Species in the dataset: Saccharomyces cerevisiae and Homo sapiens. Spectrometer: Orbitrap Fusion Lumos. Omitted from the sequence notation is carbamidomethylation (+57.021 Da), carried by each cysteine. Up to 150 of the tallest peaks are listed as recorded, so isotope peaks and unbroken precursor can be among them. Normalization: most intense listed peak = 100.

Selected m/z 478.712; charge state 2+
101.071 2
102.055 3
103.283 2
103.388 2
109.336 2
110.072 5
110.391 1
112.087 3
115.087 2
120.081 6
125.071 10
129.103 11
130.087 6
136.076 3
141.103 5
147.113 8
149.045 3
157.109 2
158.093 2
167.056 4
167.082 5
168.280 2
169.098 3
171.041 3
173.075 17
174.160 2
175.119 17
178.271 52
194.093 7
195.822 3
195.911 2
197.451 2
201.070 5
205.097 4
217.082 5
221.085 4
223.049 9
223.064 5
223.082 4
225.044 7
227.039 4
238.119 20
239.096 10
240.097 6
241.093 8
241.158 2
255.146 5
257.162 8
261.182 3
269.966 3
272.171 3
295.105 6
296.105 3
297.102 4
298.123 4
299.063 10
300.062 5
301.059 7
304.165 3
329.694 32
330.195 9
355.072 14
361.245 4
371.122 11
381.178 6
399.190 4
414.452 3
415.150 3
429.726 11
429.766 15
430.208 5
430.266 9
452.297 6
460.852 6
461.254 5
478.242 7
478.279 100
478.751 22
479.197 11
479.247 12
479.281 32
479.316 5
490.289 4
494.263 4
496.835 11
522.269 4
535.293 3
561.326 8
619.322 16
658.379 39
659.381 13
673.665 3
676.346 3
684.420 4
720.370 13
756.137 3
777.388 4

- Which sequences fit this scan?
  S(+79.97)MPAETIK - 0.99

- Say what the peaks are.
  102.06 is imm(E), 129.10 is y1-H2O, 130.09 is y1-NH3, 147.11 is y1, 201.07 is b2-H3PO4, 298.12 is b3-H3PO4, 329.69 is y6++, 330.20 is y6++ iso1, 361.25 is y3, 399.19 is internal PAET, 429.73 is p-H3PO4++, 490.29 is y4, 561.33 is y5, 658.38 is y6, 659.38 is y6 iso1

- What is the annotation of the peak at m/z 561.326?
  m/z 561.326 is assigned as y5, that is, the last 5 residues (AETIK), charge 1+.

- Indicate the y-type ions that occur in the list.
  y1, y3, y4, y5 and y6.